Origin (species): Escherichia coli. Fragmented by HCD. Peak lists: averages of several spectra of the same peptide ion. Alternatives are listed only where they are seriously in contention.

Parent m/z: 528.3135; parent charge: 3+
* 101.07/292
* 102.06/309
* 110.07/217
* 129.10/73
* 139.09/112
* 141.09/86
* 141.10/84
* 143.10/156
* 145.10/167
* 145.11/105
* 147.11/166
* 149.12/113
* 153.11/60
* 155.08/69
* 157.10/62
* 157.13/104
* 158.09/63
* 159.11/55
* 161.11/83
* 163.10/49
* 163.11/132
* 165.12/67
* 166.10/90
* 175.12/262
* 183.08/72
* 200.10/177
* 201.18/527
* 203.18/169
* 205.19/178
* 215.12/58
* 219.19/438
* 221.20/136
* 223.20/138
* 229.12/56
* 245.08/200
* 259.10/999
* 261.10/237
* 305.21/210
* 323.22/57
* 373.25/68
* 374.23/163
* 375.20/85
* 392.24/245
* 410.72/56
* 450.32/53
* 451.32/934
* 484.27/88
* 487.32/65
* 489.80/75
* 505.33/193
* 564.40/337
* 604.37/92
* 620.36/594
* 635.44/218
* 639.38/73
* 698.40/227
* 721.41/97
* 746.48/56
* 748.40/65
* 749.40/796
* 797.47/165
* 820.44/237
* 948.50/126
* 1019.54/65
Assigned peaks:
  451.32 y1
  564.40 y2
  635.44 y3
  392.24 b1
  505.33 b2
  620.36 b3
  749.40 b4
  820.44 b5
  948.50 b6
  1019.54 b7
  746.48 y4-NH3
  487.32 b2-H2O
  721.41 a4
  101.07 Q immonium
  102.06 E immonium
  305.21 cleaved tag
Peptide call: (+304.21)-SLDEAQAIK(+304.21) - 99%
Molecular formula: C55[13C]14H119N17[15N]2O22
Protein match: Iron-sulfur cluster assembly scaffold protein IscU (iscU, P0ACD4)